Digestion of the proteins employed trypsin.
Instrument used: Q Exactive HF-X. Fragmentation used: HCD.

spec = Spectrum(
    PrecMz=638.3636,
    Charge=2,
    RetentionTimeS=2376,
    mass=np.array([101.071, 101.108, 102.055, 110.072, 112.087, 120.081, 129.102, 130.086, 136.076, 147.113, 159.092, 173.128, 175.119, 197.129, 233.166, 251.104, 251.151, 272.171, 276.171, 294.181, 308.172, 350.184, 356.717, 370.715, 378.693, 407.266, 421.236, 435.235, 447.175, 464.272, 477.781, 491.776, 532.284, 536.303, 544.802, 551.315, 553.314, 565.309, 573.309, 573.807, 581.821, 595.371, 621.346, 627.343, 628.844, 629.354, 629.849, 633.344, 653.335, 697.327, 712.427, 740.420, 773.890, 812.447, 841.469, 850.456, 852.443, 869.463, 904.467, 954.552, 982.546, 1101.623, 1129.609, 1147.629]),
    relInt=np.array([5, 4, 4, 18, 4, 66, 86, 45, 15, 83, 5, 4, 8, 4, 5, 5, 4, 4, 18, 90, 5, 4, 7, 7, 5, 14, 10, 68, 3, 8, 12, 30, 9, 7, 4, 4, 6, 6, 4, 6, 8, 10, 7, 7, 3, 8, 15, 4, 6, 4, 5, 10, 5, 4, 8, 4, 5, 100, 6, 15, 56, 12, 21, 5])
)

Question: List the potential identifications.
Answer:
1. IGHRYIEIFK (0.99)

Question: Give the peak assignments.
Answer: b7 869.46 | y2 294.18 | y1-H2O 129.10 | y1 147.11 | b7++ 435.24 | immonium F 120.08 | b8 982.55 | y1-NH3 130.09 | b8++ 491.78 | b9 1129.61 | y2-H2O 276.17 | immonium H 110.07 | immonium Y 136.08 | a8 954.55 | prec-NH3++ 629.85 | y3 407.27 | a9 1101.62 | b6 740.42 | prec-H2O++ 629.35 | a7 841.47 | b4 464.27 | y9++ 581.82 | y4 536.30 | b6++ 370.72 | b5 627.34 | y8++ 553.31 | b9++ 565.31 | y9-NH3++ 13C 573.81 | b3 308.17 | a6 712.43 | b7-NH3 852.44 | y9-NH3++ 573.31 | immonium R-NH3 112.09 | y6 812.45 | y8-NH3++ 544.80 | immonium E 102.06 | immonium K 101.11

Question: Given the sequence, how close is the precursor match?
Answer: Computed m/z 638.3640, giving -0.7 ppm error.

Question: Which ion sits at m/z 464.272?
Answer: That's b4 at m/z 464.272, in other words the first 4 residues (IGHR), charge 1+.

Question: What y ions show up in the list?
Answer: y1, y2, y3, y4, y6, y8 and y9.